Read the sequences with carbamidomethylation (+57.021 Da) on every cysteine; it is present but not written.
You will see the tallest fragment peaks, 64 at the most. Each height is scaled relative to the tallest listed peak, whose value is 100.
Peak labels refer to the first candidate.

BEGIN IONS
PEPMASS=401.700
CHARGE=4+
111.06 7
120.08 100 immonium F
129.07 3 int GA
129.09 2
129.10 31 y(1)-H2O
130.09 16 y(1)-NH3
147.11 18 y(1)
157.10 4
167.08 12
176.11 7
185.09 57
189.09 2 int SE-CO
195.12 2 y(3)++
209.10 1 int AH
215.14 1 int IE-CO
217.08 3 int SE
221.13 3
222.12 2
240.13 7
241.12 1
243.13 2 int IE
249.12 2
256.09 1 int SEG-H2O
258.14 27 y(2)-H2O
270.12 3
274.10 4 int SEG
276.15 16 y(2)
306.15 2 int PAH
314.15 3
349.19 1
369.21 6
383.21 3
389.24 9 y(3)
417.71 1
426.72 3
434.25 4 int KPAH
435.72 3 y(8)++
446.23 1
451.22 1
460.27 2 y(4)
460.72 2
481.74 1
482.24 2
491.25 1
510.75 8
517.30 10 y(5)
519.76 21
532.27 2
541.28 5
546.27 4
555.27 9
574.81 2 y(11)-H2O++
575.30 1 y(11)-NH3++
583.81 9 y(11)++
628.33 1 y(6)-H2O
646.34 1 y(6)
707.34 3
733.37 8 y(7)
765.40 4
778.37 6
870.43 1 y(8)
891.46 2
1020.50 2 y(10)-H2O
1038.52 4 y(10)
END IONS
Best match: [Acetyl]-FTM[Oxidation]KPAHSEGAIEK
Match confidence: 70%
Could also be: FTM[Oxidation]K[Acetyl]PAHSEGAIEK (confidence 30%)
The fragments leave the site open.
Measured neutral mass: 1602.771 Da

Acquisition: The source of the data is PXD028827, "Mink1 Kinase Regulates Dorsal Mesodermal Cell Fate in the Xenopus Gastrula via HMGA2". The sample analysed here came from Xenopus tropicalis. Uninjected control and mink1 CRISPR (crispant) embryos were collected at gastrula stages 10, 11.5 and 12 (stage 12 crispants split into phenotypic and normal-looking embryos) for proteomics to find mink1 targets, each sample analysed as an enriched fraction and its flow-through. Sample details: material: whole embryo lysate, soluble fraction; genotype: wild type; treatment: uninjected control; time: stage 11.5. The experiment used LTQ Orbitrap Elite as its mass spectrometer.